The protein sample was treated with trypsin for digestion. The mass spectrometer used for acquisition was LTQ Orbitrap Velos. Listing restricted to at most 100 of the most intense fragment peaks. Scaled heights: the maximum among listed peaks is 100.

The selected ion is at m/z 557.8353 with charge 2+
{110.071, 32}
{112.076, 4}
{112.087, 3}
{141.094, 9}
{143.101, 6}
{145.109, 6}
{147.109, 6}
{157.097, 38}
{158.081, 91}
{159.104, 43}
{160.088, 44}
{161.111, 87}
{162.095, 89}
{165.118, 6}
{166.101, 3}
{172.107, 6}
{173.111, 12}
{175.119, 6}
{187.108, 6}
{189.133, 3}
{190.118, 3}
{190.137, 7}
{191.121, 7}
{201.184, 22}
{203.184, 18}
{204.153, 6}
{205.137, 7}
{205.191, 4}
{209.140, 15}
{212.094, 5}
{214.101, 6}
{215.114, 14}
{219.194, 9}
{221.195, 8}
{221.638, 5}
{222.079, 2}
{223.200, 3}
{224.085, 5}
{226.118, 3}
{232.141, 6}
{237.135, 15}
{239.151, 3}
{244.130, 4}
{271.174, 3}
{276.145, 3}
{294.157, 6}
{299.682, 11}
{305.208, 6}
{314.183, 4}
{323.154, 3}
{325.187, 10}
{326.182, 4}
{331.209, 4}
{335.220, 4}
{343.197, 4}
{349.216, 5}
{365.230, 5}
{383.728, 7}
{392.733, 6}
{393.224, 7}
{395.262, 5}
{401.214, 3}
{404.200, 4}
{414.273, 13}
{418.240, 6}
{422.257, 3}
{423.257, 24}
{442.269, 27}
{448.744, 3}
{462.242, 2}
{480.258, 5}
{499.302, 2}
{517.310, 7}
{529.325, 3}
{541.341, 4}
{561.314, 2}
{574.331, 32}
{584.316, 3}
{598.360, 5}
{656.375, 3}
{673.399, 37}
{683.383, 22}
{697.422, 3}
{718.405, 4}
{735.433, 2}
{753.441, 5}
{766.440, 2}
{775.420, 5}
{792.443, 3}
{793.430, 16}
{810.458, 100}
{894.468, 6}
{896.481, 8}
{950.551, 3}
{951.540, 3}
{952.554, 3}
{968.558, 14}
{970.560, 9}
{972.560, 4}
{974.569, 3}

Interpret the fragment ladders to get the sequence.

Given a precursor m/z of 557.8353 and a charge of 2+, the neutral mass equals 1113.656 Da.

Series: y; read from: C-terminus; start: water plus a proton (19.018):
y2 232.141: +213.123 = possibly G + R, or N + V
y3 331.209: +99.068 = V
y4 418.240: +87.031 = S
y5 517.310: +99.070 = V
y6 574.331: +57.021 = G
y7 673.399: +99.068 = V
Remaining mass between the last y ion and MH+: 441.26 = H with the terminal +304.21

b ions: N-terminus first, starting mass one proton (1.007):
b1 442.269: +441.262 = H with the terminal +304.21
b2 541.341: +99.072 = V
b3 598.360: +57.019 = G
b4 697.422: +99.062 = V

These singly charged ions give only part of the sequence: [iTRAQ8plex]-HVGVSV[213.123 Da].

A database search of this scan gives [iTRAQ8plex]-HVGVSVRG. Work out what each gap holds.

The gap of 213.123 is RG, calculated 213.123.
Total: 1113.656 Da calculated, 1113.656 Da from the precursor.

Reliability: high, 99%
Identified fragments: 673.40 = y7 | 110.07 = imm H | 574.33 = y6 | 442.27 = b1 | 215.11 = y2-17 | 414.27 = a1 | 517.31 = y5 | 383.73 = b5-18(2+) | 232.14 = y2 | 418.24 = y4 | 392.73 = b5(2+) | 598.36 = b3 | 349.22 = b4(2+) | 541.34 = b2 | 314.18 = y3-17 | 331.21 = y3 | 401.21 = y4-17 | 656.38 = y7-17 | 112.09 = imm R-17 | 697.42 = b4 | 499.30 = y5-18 | 766.44 = b5-18